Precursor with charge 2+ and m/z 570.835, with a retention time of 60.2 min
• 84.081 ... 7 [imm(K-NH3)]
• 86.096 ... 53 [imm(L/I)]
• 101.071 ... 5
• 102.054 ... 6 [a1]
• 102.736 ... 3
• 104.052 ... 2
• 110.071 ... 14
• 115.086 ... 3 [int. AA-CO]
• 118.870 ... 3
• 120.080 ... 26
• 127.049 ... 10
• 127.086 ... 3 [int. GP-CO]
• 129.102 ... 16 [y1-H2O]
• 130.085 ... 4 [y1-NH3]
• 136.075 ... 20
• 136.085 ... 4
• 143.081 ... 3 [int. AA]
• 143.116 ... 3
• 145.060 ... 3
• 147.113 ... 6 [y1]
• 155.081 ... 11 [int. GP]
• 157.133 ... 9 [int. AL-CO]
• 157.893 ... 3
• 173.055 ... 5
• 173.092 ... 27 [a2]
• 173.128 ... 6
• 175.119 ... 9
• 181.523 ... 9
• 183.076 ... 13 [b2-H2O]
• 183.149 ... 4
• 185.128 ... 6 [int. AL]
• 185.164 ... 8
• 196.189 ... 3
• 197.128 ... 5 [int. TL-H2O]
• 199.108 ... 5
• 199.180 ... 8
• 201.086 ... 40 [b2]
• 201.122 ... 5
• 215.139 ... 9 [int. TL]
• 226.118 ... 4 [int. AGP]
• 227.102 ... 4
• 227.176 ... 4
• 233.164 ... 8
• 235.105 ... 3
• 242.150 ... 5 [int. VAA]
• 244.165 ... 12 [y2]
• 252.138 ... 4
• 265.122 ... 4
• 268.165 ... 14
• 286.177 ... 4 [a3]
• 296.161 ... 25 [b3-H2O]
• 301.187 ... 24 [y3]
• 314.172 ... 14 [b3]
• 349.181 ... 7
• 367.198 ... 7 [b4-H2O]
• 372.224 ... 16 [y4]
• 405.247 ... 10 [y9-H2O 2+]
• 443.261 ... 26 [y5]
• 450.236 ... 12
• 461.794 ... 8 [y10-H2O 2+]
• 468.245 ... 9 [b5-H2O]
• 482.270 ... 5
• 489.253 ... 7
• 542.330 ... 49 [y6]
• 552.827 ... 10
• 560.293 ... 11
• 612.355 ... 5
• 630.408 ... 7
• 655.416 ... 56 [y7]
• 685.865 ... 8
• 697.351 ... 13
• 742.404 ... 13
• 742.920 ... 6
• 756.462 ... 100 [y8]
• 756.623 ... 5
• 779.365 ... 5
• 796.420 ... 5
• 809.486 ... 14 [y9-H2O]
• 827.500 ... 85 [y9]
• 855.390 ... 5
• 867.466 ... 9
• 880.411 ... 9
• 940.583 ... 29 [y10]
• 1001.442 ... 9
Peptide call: EALATLVAAGPK [almost certain, 99%]
Modified residues: none | Cleavages seen: 10 of 11 | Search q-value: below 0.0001 | Source protein: Uncharacterized protein (TGME49_304640, A0A125YTH9) | Protein positions: 620-631 | Order not shown by the fragments: E1-A2

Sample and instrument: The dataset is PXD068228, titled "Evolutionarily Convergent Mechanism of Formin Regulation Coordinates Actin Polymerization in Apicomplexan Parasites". The sample analysed here came from Toxoplasma gondii ME49. Conditions of this sample: strain: ME49; extract: in-gel tryptic digest. The peptides result from digestion with trypsin. The instrument used was Orbitrap Eclipse.